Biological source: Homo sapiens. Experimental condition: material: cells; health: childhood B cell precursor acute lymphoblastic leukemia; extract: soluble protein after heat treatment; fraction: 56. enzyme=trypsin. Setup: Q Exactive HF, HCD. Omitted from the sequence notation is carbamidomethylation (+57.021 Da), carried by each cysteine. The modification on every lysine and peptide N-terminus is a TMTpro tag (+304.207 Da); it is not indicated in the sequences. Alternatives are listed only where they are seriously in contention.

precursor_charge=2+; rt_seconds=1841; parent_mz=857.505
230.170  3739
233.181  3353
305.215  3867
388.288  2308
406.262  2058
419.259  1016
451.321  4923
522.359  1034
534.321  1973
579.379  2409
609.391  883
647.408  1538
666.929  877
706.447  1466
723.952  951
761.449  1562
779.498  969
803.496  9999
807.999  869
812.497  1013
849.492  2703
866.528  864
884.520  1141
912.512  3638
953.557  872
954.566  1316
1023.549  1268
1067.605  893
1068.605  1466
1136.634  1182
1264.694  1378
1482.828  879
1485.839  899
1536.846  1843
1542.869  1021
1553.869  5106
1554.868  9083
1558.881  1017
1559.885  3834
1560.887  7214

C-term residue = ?
Lysine, written K.

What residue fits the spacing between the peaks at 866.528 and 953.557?
They sit 87.029 apart, and that matches serine (S) (residue mass 87.032).

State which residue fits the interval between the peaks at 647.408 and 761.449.
The residue matching the gap of 114.041 is asparagine (N), residue mass 114.043.

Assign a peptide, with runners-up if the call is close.
TQLNSSSLQK (prob. 99%)

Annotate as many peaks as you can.
cleaved tag at 305.22; b1 at 406.26; y1 at 451.32; b2 at 534.32; y2 at 579.38; b3 at 647.41; b4 at 761.45; y4 at 779.50; y5 at 866.53; y6 at 953.56; y7 at 1067.61